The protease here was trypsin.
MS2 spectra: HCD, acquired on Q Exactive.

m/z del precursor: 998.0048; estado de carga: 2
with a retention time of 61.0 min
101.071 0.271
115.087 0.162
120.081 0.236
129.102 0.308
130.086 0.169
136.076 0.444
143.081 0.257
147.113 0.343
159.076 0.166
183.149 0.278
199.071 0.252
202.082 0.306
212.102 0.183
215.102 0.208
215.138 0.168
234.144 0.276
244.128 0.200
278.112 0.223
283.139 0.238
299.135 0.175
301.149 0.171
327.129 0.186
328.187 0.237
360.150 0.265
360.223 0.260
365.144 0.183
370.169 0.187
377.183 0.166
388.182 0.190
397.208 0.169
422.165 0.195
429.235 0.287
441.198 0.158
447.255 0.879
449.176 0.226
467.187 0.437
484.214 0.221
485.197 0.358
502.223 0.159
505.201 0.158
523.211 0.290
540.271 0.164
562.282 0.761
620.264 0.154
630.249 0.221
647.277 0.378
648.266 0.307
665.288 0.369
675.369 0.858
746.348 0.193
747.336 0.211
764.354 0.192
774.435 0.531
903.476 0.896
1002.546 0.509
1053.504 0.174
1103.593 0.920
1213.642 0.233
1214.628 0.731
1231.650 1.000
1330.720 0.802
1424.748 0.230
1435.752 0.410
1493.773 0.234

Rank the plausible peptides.
AATGSNYVQTVEVLDSNVK (prob. 0.99)

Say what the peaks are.
| m/z | ion |
|---|---|
| 101.071 | Imm-Q |
| 115.087 | a2 |
| 129.102 | y1-H2O |
| 130.086 | y1-NH3 |
| 136.076 | Imm-Y |
| 143.081 | b2 |
| 147.113 | y1 |
| 159.076 | internal-TG |
| 202.082 | internal-SN |
| 244.128 | b3 |
| 278.112 | internal-NY |
| 283.139 | b4-H2O |
| 301.149 | b4 |
| 328.187 | internal-VEV |
| 360.150 | internal-TGSN |
| 360.223 | y3 |
| 365.144 | internal-SNY |
| 370.169 | b5-H2O |
| 377.183 | internal-NYV |
| 388.182 | b5 |
| 422.165 | internal-GSNY |
| 429.235 | internal-TVEV |
| 447.255 | y4 |
| 484.214 | b6-H2O |
| 485.197 | b6-NH3 |
| 502.223 | b6 |
| 562.282 | y5 |
| 647.277 | b7-H2O |
| 648.266 | b7-NH3 |
| 665.288 | b7 |
| 675.369 | y6 |
| 746.348 | b8-H2O |
| 747.336 | b8-NH3 |
| 764.354 | b8 |
| 774.435 | y7 |
| 903.476 | y8 |
| 1002.546 | y9 |
| 1103.593 | y10 |
| 1213.642 | y11-H2O |
| 1214.628 | y11-NH3 |
| 1231.650 | y11 |
| 1330.720 | y12 |
| 1493.773 | y13 |